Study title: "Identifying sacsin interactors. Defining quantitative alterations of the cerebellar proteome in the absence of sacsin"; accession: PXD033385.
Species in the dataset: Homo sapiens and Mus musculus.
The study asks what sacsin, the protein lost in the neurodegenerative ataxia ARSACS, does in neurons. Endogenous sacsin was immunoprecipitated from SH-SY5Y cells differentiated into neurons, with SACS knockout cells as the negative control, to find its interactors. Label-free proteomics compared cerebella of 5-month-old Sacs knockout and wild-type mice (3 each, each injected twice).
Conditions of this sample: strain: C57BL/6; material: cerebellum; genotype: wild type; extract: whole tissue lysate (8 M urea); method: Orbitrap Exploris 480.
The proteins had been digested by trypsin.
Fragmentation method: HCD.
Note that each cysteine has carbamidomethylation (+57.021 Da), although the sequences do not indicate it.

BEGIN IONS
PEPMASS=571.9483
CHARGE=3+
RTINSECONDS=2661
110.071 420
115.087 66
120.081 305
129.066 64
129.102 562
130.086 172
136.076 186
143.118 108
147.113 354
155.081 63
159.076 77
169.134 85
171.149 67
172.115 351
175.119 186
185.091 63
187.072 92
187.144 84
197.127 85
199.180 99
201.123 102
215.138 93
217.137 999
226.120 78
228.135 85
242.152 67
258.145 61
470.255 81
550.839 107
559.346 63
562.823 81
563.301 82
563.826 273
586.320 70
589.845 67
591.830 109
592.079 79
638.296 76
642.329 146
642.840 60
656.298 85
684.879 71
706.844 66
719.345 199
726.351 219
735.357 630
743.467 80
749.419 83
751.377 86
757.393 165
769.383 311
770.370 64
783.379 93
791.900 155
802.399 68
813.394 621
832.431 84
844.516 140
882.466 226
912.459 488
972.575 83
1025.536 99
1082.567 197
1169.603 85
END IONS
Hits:
1) MIGENSGLVSYMREK (confidence 0.99)
Mods: none
Molecular formula: C72H120N20O24S2
Bonds covered: 12 of 14
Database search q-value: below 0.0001
Neutral mass: 1712.823 Da
Residues whose order the peaks leave open: M12-E14
Annotation: y1-H2O 129.102, y1-NH3 130.086, imm(Y) 136.076, y1 147.113, int GE-CO 159.076, int GE 187.072, a2 217.137, y2-H2O 258.145, y4 563.301, y11++ 642.329, y12++ 706.844, y5 726.351, y13++ 735.357, y14-NH3++ 783.379, y14++ 791.900, y6 813.394, y7 912.459, y8 1025.536, y9 1082.567, y10 1169.603
Likely co-fragmented peptide: EARDPSLLINACLNK/3 at m/z 571.97, with b6 656.298, b7 769.383, y7 832.431, b8 882.466